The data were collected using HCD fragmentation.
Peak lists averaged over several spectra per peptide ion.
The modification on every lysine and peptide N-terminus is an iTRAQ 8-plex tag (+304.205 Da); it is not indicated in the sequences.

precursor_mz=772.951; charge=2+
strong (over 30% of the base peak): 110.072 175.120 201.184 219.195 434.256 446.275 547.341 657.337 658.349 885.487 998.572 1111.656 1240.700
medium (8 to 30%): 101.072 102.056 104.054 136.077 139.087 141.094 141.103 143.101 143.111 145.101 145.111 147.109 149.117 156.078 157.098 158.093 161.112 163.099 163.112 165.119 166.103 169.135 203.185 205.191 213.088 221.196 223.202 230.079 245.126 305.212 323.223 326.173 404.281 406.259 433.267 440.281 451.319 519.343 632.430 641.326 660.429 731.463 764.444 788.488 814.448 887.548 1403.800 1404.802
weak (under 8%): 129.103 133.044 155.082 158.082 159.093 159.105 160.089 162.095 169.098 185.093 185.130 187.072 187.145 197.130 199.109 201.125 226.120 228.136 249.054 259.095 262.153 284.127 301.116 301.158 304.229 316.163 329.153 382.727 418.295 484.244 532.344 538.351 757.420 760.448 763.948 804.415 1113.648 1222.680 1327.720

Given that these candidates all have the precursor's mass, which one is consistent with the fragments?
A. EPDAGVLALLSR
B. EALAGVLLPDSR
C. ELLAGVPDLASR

(C)
How many b and y ions match? 4 for A, 4 for B and 15 for C.

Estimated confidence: 0.99
Annotated peaks:
  102.06 imm. E
  158.09 y1-NH3
  175.12 y1
  228.14 int(AGV)
  245.13 y2-NH3
  262.15 y2
  305.21 tag ion
  316.16 y3-NH3
  326.17 int(PDL)
  406.26 a1
  434.26 b1
  446.28 y4
  484.24 int(PDLAS)
  519.34 a2
  547.34 b2
  632.43 a3
  641.33 y6-NH3
  658.35 y6
  660.43 b3
  731.46 b4
  757.42 y7
  763.95 parent-H2O++
  764.44 parent-NH3++
  788.49 b5
  814.45 y8
  885.49 y9
  887.55 b6
  998.57 y10
  1111.66 y11